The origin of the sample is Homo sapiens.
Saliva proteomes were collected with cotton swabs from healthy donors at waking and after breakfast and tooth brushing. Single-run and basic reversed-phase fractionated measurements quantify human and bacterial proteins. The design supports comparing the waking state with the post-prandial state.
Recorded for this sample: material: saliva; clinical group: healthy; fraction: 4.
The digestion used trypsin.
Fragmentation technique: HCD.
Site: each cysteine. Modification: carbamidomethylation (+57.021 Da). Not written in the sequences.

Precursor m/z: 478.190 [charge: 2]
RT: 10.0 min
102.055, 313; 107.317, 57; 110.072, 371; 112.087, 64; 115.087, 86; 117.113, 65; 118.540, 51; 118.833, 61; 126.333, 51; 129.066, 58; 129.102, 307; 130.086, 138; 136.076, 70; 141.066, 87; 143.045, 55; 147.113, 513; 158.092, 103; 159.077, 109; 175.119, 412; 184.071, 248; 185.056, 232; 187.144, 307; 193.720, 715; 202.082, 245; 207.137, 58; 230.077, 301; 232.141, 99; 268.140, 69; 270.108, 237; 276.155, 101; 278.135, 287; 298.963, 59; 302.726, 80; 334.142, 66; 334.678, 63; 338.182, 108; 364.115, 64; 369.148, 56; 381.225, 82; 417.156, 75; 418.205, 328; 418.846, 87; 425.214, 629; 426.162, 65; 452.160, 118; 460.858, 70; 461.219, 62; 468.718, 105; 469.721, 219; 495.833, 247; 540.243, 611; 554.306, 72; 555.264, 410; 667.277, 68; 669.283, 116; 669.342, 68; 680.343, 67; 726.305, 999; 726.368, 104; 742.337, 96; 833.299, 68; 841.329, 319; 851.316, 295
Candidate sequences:
1. NDGEDSYR (confidence 0.99)
PTMs: none
Explained intensity: 37%
Bond coverage: 7 of 7
Species: Homo sapiens
Precursor neutral mass: 954.365 Da
Residues the ladder does not order: none
Peak identities:
102.055, 313 "immonium E"; 107.317, 57 "none"; 110.072, 371 "none"; 112.087, 64 "immonium R-NH3"; 115.087, 86 "none"; 117.113, 65 "none"; 118.540, 51 "none"; 118.833, 61 "none"; 126.333, 51 "none"; 129.066, 58 "none"; 129.102, 307 "none"; 130.086, 138 "none"; 136.076, 70 "immonium Y"; 141.066, 87 "none"; 143.045, 55 "none"; 147.113, 513 "none"; 158.092, 103 "y(1)-NH3"; 159.077, 109 "none"; 175.119, 412 "y(1)"; 184.071, 248 "none"; 185.056, 232 "none"; 187.144, 307 "none"; 193.720, 715 "none"; 202.082, 245 "a(2)"; 207.137, 58 "none"; 230.077, 301 "b(2)"; 232.141, 99 "none"; 268.140, 69 "none"; 270.108, 237 "none"; 276.155, 101 "none"; 278.135, 287 "none"; 298.963, 59 "none"; 302.726, 80 "none"; 334.142, 66 "none"; 334.678, 63 "none"; 338.182, 108 "y(2)"; 364.115, 64 "none"; 369.148, 56 "none"; 381.225, 82 "none"; 417.156, 75 "none"; 418.205, 328 "none"; 418.846, 87 "none"; 425.214, 629 "y(3)"; 426.162, 65 "none"; 452.160, 118 "none"; 460.858, 70 "none"; 461.219, 62 "none"; 468.718, 105 "none"; 469.721, 219 "none"; 495.833, 247 "none"; 540.243, 611 "y(4)"; 554.306, 72 "none"; 555.264, 410 "none"; 667.277, 68 "none"; 669.283, 116 "y(5)"; 669.342, 68 "none"; 680.343, 67 "none"; 726.305, 999 "y(6)"; 726.368, 104 "none"; 742.337, 96 "none"; 833.299, 68 "none"; 841.329, 319 "y(7)"; 851.316, 295 "none"